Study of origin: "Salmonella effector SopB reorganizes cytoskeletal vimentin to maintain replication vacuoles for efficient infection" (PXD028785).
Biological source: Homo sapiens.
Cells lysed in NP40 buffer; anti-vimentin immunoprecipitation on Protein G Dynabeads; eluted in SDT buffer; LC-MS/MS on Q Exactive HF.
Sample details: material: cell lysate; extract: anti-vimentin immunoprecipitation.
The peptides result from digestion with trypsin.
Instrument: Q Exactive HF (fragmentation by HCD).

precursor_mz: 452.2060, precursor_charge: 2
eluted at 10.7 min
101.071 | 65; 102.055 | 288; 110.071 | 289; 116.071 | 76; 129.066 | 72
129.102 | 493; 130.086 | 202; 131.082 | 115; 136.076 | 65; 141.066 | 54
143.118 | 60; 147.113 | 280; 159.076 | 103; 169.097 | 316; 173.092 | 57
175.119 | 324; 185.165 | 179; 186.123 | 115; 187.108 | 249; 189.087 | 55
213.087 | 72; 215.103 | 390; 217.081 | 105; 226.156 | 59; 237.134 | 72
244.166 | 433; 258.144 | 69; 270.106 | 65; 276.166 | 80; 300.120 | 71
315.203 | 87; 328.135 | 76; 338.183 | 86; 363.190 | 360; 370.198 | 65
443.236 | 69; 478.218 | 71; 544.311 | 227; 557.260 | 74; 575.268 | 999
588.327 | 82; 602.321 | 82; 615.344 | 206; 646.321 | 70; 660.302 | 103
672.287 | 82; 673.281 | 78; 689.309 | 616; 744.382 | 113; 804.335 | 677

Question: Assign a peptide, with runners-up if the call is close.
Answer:
  VDNPDSEK 99%

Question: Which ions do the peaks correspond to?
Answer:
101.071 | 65 unknown; 102.055 | 288 immonium E; 110.071 | 289 unknown; 116.071 | 76 unknown; 129.066 | 72 unknown
129.102 | 493 y1-H2O; 130.086 | 202 y1-NH3; 131.082 | 115 unknown; 136.076 | 65 unknown; 141.066 | 54 unknown
143.118 | 60 unknown; 147.113 | 280 y1; 159.076 | 103 unknown; 169.097 | 316 unknown; 173.092 | 57 unknown
175.119 | 324 unknown; 185.165 | 179 unknown; 186.123 | 115 unknown; 187.108 | 249 a2; 189.087 | 55 int(SE-CO)
213.087 | 72 int(PD); 215.103 | 390 b2; 217.081 | 105 int(SE); 226.156 | 59 unknown; 237.134 | 72 unknown
244.166 | 433 unknown; 258.144 | 69 y2-H2O; 270.106 | 65 unknown; 276.166 | 80 unknown; 300.120 | 71 int(PDS)
315.203 | 87 unknown; 328.135 | 76 unknown; 338.183 | 86 unknown; 363.190 | 360 y3; 370.198 | 65 unknown
443.236 | 69 unknown; 478.218 | 71 y4; 544.311 | 227 unknown; 557.260 | 74 y5-H2O; 575.268 | 999 y5
588.327 | 82 unknown; 602.321 | 82 unknown; 615.344 | 206 unknown; 646.321 | 70 unknown; 660.302 | 103 unknown
672.287 | 82 y6-NH3; 673.281 | 78 unknown; 689.309 | 616 y6; 744.382 | 113 unknown; 804.335 | 677 y7

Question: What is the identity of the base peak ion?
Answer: The ion observed at m/z 575.268 is y5. It represents the last 5 residues (PDSEK), charge 1+.

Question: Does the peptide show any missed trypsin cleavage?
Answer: The peptide contains none.